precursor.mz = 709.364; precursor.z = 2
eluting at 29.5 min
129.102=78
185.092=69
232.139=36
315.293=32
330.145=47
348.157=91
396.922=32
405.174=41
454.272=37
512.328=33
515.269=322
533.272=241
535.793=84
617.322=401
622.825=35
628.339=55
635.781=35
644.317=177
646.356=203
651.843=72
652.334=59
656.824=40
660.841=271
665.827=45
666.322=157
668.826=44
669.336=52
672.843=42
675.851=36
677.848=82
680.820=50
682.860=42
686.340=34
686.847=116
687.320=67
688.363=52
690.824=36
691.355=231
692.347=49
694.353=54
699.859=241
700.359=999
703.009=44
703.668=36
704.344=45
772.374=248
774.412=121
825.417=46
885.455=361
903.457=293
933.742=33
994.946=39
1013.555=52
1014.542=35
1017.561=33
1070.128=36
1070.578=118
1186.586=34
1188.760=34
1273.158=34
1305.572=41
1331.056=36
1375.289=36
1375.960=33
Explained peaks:
185.092: b2
232.139: y2
330.145: b3-H2O
348.157: b3
405.174: b4
515.269: y4
533.272: b5
535.793: y9^2
617.322: y10^2
628.339: b6-H2O
644.317: y5
646.356: b6
651.843: y11-H2O^2
652.334: y11-NH3^2
660.841: y11^2
700.359: precursor-H2O^2
772.374: y6
774.412: b7
885.455: y7
903.457: b8
1013.555: y8
1070.578: y9
1186.586: b10
Candidate sequences:
1. PSYGKLQEPWGR (99%)
Bonds covered: 9 of 11 | Stretches of unproven order: P9-W10, G11-R12

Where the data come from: Conditions of this sample: run type: standard. Spectra were acquired by HCD fragmentation. The peptides are synthetic standards.